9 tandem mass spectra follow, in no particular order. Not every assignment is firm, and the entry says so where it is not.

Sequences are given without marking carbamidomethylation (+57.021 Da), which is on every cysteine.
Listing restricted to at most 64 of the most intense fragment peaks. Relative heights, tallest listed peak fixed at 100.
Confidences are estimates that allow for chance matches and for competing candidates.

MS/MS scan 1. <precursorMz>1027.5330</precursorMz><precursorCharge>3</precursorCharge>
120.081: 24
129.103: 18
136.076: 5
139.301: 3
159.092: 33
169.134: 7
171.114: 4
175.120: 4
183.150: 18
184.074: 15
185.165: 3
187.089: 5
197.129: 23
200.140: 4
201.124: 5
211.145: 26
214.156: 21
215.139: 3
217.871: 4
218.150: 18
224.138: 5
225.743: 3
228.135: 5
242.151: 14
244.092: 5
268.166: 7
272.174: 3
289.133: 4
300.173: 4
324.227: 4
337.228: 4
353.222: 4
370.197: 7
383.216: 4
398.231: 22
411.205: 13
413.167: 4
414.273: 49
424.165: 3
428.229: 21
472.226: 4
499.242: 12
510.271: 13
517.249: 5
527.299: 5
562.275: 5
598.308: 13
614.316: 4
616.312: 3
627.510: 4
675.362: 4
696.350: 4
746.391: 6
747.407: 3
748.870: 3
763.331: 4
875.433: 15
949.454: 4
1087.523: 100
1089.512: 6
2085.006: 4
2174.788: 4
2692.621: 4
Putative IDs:
* QLWVWLAEAEKELGLNIPDEAIQQMR (highly likely)
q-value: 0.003 | Protein: Adenylosuccinate lyase (ad-4, Q7SBI4) | Position in protein: 35-60 | Stretches of unproven order: Q1-L2, W5-I17, P18-D19, Q23-M25
Annotated peaks:
- y1+, 175.12
- y4+, 562.28
- y5+, 675.36
- y6+, 746.39
- y7+, 875.43
- y9+, 1087.52
- b2+, 242.15
- b3+, 428.23
- b4+, 527.30
- y2-NH3+, 289.13
- b2-H2O+, 224.14
- b3-NH3+, 411.21
- b4-NH3+, 510.27
- b5-NH3+, 696.35
- a2+, 214.16
- int(LG), 171.11
- int(IP-CO), 183.15
- int(LN-CO), 200.14
- int(IP), 211.15
- int(LN), 228.14
- int(LW-CO), 272.17
- int(LW), 300.17
- int(PDEA), 413.17
- imm. W, 159.09

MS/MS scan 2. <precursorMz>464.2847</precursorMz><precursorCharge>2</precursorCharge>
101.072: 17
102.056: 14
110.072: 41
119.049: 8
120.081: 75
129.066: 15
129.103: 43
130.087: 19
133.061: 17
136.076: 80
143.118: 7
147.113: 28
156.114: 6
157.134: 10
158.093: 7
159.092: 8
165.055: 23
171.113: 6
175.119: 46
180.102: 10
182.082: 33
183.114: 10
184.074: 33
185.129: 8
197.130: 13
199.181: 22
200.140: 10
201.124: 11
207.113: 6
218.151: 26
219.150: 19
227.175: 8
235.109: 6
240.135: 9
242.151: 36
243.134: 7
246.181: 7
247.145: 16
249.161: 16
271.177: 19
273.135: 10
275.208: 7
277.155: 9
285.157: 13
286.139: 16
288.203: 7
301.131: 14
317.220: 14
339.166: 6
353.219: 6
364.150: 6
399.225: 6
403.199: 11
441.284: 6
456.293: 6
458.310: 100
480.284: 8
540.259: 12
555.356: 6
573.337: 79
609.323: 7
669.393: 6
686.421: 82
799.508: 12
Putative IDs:
* GAILDGLLR (almost certain)
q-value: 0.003 | Protein: Midasin (NCU06468, Q7RYV1) | Position in protein: 1445-1453 | Stretches of unproven order: G1-A2, G6-L7
Annotated peaks:
- y1+, 175.12
- y2+, 288.20
- y4+, 458.31
- y5+, 573.34
- y6+, 686.42
- y7+, 799.51
- b2+, 129.07
- b3+, 242.15
- y1-NH3+, 158.09
- y2-NH3+, 271.18
- y4-NH3+, 441.28
- y6-NH3+, 669.39
- a2+, 101.07
- int(LDG), 286.14
- int(ILDG), 399.23

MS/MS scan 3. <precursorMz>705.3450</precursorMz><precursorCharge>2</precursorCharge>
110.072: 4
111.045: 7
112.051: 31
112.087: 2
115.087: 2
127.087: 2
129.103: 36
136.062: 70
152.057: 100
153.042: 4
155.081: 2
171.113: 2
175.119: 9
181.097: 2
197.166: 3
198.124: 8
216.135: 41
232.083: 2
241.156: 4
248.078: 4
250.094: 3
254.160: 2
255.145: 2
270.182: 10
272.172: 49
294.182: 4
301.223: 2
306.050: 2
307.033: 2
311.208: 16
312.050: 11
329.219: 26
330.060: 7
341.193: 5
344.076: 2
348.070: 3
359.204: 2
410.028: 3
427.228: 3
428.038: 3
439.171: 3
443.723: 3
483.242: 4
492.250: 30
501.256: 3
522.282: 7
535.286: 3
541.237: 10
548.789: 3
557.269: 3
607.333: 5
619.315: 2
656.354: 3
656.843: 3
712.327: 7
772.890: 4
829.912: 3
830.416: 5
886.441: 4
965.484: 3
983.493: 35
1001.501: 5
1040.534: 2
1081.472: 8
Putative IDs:
* SKIPGGSKTDS(ph)PR (highly likely)
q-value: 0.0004 | Protein: Serine/threonine-protein phosphatase (pzl-1, V5IQF0) | Position in protein: 44-56 | Stretches of unproven order: S1-K2, P4-D10
Annotated peaks:
- y1+, 175.12
- y2+, 272.17
- y3+, 439.17
- y10+, 1081.47
- y10++, 541.24
- b2+, 216.14
- b3+, 329.22
- y2-H2O+, 254.16
- y2-NH3+, 255.15
- y3-H3PO4+, 341.19
- y5-H3PO4+, 557.27
- y9-H3PO4+, 886.44
- y9-H3PO4++, 443.72
- y10-H3PO4+, 983.49
- y10-H3PO4++, 492.25
- y11-H3PO4++, 548.79
- b2-H2O+, 198.12
- b3-H2O+, 311.21
- b11-H3PO4+, 1040.53
- a3+, 301.22
- prec-H3PO4++, 656.35
- int(PG-CO), 127.09
- int(PG), 155.08
- int(PGGSK), 427.23
- imm. R-NH3, 112.09

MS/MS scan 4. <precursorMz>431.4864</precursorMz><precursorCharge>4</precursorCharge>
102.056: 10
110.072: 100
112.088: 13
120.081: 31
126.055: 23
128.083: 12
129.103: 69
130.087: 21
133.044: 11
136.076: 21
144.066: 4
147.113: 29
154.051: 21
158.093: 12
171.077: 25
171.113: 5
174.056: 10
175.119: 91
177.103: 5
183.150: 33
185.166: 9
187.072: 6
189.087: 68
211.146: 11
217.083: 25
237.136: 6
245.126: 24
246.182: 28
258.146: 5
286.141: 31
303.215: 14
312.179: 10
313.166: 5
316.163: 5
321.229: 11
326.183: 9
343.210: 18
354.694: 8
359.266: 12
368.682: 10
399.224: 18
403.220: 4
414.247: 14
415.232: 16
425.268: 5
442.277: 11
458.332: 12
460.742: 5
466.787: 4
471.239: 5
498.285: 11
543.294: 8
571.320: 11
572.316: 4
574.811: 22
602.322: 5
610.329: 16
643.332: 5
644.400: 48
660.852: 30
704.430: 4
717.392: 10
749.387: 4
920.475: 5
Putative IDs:
* KPLTAGCARPVM(ox)IHR (highly likely)
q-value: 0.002 | Protein: threonine--tRNA ligase (NCU02380, V5IKE8) | Position in protein: 624-638 | Stretches of unproven order: K1-P2, L3-C7, A8-M12
Annotated peaks:
- y1+, 175.12
- y2+, 312.18
- y3+, 425.27
- y8++, 498.29
- y13++, 749.39
- y1-NH3+, 158.09
- y13-CH4SO++, 717.39
- b3-H2O+, 321.23
- imm. H, 110.07
- imm. R-NH3, 112.09
- imm. C(cam), 133.04

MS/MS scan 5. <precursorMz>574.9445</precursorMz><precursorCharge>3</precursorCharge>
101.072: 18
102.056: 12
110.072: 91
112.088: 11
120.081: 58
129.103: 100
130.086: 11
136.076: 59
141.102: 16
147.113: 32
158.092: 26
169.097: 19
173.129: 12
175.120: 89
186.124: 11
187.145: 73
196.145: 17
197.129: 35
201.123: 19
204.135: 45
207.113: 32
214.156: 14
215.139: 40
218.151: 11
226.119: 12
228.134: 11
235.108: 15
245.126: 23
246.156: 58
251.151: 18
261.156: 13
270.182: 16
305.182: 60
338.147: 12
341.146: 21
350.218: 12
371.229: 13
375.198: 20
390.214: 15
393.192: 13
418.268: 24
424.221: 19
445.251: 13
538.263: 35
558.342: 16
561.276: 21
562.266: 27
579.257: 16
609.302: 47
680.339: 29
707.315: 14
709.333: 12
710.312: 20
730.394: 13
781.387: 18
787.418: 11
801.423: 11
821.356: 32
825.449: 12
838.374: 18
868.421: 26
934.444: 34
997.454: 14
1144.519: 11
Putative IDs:
* QLAEHFESTAAYEAR (highly likely)
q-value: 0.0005 | Protein: CUE domain-containing protein (NCU11427, A7UXH9) | Position in protein: 156-170 | Stretches of unproven order: Q1-H5
Annotated peaks:
- y1+, 175.12
- y2+, 246.16
- y3+, 375.20
- y4+, 538.26
- y5+, 609.30
- y6+, 680.34
- y7+, 781.39
- y8+, 868.42
- y9+, 997.45
- y10+, 1144.52
- y1-NH3+, 158.09
- b4-H2O+, 424.22
- b5-H2O+, 561.28
- b5-NH3+, 562.27
- b6-NH3+, 709.33
- b7-NH3+, 838.37
- a1+, 101.07
- a2+, 214.16
- int(AY-CO), 207.11
- int(AY), 235.11
- int(AEH), 338.15
- imm. E, 102.06
- imm. H, 110.07
- imm. R-NH3, 112.09
- imm. F, 120.08
- imm. Y, 136.08

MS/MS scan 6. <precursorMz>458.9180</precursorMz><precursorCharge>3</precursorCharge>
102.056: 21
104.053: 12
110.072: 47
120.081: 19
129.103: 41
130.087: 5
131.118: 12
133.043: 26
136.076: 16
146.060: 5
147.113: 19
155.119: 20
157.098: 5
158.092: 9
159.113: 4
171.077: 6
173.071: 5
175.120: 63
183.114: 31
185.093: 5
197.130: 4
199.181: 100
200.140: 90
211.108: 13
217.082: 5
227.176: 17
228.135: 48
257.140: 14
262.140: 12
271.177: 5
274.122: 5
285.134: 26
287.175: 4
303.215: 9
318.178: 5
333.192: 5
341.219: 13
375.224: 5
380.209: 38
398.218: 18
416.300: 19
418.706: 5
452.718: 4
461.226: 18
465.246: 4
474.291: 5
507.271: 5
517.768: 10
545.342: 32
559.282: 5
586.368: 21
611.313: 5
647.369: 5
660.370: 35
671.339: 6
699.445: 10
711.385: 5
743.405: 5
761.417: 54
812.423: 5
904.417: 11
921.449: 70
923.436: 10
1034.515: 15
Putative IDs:
* LLNLCTDELKR (almost certain)
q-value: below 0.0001 | Protein: Probable proteasome subunit beta type-4 (pcb-4, Q9P6U7) | Position in protein: 160-170 | Stretches of unproven order: none
Annotated peaks:
- y1+, 175.12
- y2+, 303.22
- y3+, 416.30
- y4+, 545.34
- y5+, 660.37
- y6+, 761.42
- y7+, 921.45
- y7++, 461.23
- y8++, 517.77
- b2+, 227.18
- b3+, 341.22
- y1-NH3+, 158.09
- y3-NH3++, 200.14
- y6-H2O+, 743.41
- y7-NH3+, 904.42
- y7-NH3++, 452.72
- a2+, 199.18
- int(TD), 217.08
- int(LN), 228.14
- int(LC), 274.12
- imm. E, 102.06
- imm. C(cam), 133.04

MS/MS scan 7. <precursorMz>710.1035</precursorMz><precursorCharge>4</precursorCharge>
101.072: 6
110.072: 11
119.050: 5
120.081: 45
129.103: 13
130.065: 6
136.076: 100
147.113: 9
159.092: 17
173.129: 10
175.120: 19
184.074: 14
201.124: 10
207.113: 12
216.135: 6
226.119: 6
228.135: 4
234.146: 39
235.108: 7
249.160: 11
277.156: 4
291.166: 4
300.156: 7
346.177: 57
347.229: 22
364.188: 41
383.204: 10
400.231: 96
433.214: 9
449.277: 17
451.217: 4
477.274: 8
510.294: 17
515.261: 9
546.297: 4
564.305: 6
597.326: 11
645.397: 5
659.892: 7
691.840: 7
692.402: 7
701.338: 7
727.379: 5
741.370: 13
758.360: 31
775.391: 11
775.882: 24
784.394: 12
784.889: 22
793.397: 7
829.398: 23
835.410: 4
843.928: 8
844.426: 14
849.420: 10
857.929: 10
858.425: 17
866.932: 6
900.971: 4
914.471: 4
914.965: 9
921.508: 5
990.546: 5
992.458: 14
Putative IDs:
* QGYTQHGGLRPFGVSFIYAGWDPQR (highly likely)
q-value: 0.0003 | Protein: Proteasome subunit alpha type (pca-3, Q7S2D6) | Position in protein: 119-143 | Stretches of unproven order: Q1-S15, P23-Q24
Annotated peaks:
- y1+, 175.12
- y3+, 400.23
- y4+, 515.26
- y5+, 701.34
- y6+, 758.36
- y7+, 829.40
- y8+, 992.46
- b15++, 793.40
- b16++, 866.93
- y3-NH3+, 383.20
- b13-NH3++, 691.84
- b14-NH3++, 741.37
- b15-H2O++, 784.39
- b15-NH3++, 784.89
- b16-H2O++, 857.93
- b16-NH3++, 858.43
- b17-H2O++, 914.47
- b17-NH3++, 914.97
- a1+, 101.07
- int(SF-CO), 207.11
- int(PQ), 226.12
- int(GGL), 228.14
- int(SF), 235.11
- int(IY-CO), 249.16
- int(IY), 277.16
- imm. H, 110.07
- imm. F, 120.08
- imm. Y, 136.08
- imm. W, 159.09

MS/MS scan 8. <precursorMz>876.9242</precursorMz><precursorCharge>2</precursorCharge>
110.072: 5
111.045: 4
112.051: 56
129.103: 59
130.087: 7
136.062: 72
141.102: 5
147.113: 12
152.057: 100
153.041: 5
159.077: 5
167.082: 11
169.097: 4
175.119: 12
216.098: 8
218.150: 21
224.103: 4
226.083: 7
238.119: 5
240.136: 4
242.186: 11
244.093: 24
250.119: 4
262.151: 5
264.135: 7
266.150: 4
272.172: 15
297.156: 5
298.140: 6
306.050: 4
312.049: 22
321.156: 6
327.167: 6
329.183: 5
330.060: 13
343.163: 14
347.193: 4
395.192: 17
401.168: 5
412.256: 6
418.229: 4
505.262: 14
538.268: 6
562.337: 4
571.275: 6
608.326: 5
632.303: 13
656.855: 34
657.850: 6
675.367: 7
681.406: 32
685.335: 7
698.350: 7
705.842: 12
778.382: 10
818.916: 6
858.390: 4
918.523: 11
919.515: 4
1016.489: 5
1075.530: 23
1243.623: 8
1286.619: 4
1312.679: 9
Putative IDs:
* LKTS(ph)PAPTSDAVSAEAK (more likely than not)
* LKT(ph)SPAPTSDAVSAEAK (less likely)
Protein: HTH La-type RNA-binding domain-containing protein (NCU02720, Q7SGC9) | Position in protein: 173-189
Annotated peaks (best match):
- y1+, 147.11
- y2+, 218.15
- y3+, 347.19
- y4+, 418.23
- y5+, 505.26
- y7+, 675.37
- y11+, 1075.53
- y11++, 538.27
- y13+, 1243.62
- b2+, 242.19
- y1-H2O+, 129.10
- y1-NH3+, 130.09
- y3-H2O+, 329.18
- b4-H3PO4+, 412.26

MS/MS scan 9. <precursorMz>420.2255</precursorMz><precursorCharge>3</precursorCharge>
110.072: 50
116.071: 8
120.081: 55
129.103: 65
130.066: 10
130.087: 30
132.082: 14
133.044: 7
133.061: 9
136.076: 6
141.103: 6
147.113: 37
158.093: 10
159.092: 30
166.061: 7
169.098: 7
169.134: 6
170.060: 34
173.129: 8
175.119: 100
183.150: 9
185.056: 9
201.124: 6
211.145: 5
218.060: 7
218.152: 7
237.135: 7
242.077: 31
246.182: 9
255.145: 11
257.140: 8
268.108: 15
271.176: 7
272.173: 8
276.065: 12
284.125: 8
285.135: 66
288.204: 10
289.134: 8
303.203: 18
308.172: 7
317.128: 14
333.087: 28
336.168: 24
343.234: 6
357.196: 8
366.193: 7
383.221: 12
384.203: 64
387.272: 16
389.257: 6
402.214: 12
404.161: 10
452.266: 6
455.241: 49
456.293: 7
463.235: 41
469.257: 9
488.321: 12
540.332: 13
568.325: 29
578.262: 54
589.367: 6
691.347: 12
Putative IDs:
* FHVALIDCGVK (almost certain)
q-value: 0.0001 | Protein: Carbamoyl phosphate synthase arginine-specific small chain (arg-2, P22572) | Position in protein: 232-242 | Stretches of unproven order: F1-H2
Annotated peaks:
- y1+, 147.11
- y2+, 246.18
- y3+, 303.20
- y4+, 463.24
- y5+, 578.26
- y6+, 691.35
- b2+, 285.14
- b3+, 384.20
- b4+, 455.24
- b5+, 568.33
- y1-H2O+, 129.10
- y1-NH3+, 130.09
- b3-H2O+, 366.19
- a2+, 257.14
- a5+, 540.33
- int(CG), 218.06
- int(HV), 237.14
- int(DC), 276.07
- int(HVA), 308.17
- int(CGV), 317.13
- int(DCG), 333.09
- imm. H, 110.07
- imm. F, 120.08
- imm. C(cam), 133.04

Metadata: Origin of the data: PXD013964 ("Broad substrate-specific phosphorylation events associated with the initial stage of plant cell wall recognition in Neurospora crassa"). Species sampled: Neurospora crassa. Proteins were proteolysed with trypsin. Run on Q Exactive.